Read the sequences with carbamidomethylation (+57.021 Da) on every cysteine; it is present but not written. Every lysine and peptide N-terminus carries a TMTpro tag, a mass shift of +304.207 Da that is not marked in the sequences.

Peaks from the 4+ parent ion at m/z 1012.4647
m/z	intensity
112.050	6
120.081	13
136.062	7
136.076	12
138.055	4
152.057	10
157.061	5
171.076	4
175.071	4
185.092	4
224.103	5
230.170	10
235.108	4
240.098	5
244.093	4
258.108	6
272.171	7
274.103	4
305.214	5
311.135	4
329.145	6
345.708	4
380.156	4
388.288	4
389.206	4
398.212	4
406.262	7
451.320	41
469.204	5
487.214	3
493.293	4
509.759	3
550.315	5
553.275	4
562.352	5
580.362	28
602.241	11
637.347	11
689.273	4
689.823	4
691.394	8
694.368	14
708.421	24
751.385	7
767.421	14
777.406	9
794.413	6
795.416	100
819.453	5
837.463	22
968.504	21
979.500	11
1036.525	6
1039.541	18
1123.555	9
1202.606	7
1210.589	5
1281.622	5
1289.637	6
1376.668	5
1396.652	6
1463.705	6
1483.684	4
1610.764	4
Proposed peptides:
1) TSGSGTPSGSSADSSTSSSSSSSGVFSSSYAMEQEK (almost certain)
Mods: only the fixed ones
Formula: C151[13C]14H262N40[15N]4O71S
Mass error: -0.5 ppm
Matched intensity: 80%
Backbone bonds with an ion: 24 of 35
Species: Homo sapiens
Order not fixed by the main ion series: P7-S8, S15-V25
Identified fragments:
F immonium 120.081
Y immonium 136.076
int. SS-H2O 157.061
int. SS 175.071
int. PS 185.092
int. FS 235.108
int. EQ-H2O 240.098
int. EQ 258.108
int. SAD 274.103
intact tag 305.214
int. PSGS 329.145
y3-H2O^2 345.708
b1 406.262
y1 451.320
int. PSGSSA 487.214
b2 493.293
b3 550.315
y2-H2O 562.352
y2 580.362
b4 637.347
y3-NH3 691.394
b5 694.368
y3 708.421
a6 767.421
b6-H2O 777.406
b6 795.416
y4-H2O 819.453
y4 837.463
y5 968.504
b8 979.500
b9 1036.525
y6 1039.541
b10 1123.555
y7 1202.606
b11 1210.589
b12 1281.622
y8 1289.637
y9 1376.668
b13 1396.652
y10 1463.705
b14 1483.684
y11 1610.764

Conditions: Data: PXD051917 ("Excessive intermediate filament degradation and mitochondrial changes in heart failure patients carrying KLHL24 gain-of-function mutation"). Sample from Homo sapiens. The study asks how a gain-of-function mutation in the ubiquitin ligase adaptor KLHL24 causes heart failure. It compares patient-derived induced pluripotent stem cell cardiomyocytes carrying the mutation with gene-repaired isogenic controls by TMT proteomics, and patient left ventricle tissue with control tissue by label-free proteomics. The protease here was trypsin. Tandem mass spectra were obtained on Orbitrap Exploris 480 by means of HCD fragmentation.